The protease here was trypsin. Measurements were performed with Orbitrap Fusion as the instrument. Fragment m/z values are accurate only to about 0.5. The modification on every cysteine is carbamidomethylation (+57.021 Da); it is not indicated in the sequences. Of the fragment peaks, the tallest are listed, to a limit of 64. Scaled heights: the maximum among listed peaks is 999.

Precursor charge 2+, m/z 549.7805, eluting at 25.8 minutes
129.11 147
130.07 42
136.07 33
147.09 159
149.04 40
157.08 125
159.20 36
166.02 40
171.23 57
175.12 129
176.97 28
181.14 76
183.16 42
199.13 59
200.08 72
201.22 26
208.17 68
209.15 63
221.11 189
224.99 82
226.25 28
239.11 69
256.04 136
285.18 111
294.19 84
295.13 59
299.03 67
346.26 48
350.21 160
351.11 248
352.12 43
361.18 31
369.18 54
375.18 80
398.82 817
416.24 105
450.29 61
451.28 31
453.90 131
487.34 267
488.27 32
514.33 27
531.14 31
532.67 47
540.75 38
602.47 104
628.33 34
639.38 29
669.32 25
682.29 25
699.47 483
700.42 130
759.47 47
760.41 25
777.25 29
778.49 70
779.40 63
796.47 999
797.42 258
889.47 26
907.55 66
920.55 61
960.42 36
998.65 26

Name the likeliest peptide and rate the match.
SSQPPDAAGLR (0.99)

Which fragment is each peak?
y8	796.47
y8^2+	398.82
y7	699.47
y5	487.34
y8 iso1	797.42
y7^2+	350.21
a2	147.09
y9-H2O^2+	453.90
y7 iso1	700.42
b2 or y1	175.12
b2-H2O	157.08
b3-H2O	285.18
y4	416.24
y6	602.47
y8-H2O	778.49
y5 iso1	488.27
y7-NH3	682.29

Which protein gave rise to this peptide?
Clavaldehyde dehydrogenase (MSMEG_4742, A0R1G3), residues 2 to 12.

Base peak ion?
The ion y8 gives the peak at m/z 796.47; it corresponds to the last 8 residues (PPDAAGLR), charge 1+.

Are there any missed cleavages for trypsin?
None present.

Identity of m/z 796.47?
The ion at m/z 796.47 is y8, corresponding to the last 8 residues (PPDAAGLR), charge 1+.